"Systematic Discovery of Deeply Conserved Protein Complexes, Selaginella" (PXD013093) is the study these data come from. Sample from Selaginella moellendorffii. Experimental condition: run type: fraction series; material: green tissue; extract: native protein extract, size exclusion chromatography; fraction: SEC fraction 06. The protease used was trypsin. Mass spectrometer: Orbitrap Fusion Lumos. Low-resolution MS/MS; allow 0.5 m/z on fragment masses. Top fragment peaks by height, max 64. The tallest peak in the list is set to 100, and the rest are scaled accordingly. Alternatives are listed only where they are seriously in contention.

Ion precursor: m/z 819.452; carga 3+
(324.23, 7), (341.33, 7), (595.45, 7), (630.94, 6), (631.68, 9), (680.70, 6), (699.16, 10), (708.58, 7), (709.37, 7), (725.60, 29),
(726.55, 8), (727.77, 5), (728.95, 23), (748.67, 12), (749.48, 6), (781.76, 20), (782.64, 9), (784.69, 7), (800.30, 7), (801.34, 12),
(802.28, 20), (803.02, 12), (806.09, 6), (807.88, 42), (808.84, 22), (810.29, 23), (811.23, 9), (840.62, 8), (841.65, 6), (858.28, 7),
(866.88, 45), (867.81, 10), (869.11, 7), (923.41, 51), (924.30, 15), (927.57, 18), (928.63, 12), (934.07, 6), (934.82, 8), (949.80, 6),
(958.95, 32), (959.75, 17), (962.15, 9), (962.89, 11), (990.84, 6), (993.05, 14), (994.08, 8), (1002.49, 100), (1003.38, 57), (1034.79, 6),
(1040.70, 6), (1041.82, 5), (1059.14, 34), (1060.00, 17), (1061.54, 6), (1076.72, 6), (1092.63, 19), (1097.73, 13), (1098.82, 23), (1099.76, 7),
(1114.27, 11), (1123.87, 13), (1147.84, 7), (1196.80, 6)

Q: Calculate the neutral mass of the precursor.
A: 2455.334 Da, obtained as 3 × (m/z − 1.00728).

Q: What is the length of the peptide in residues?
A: Its length is 23 residues.

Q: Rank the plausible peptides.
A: NPEISALVPLLLVGISDPNEHTK
Probability correct: 99%
Close rivals: none found

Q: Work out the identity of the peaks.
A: 324.23 (b3-NH3); 341.33 (b3); 595.45 (b6-NH3); 680.70 (b13^2); 725.60 (y6 or b7); 781.76 (y22^3); 800.30 (b16-H2O^2); 840.62 (y7); 866.88 (y16^2 or b17^2); 923.41 (y17^2); 927.57 (y8); 928.63 (y8 13C); 958.95 (y18^2); 1002.49 (y19^2); 1034.79 (b10); 1040.70 (y9); 1097.73 (y10); 1114.27 (y21-H2O^2); 1147.84 (b11); 1196.80 (y11)

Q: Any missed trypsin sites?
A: No site was missed.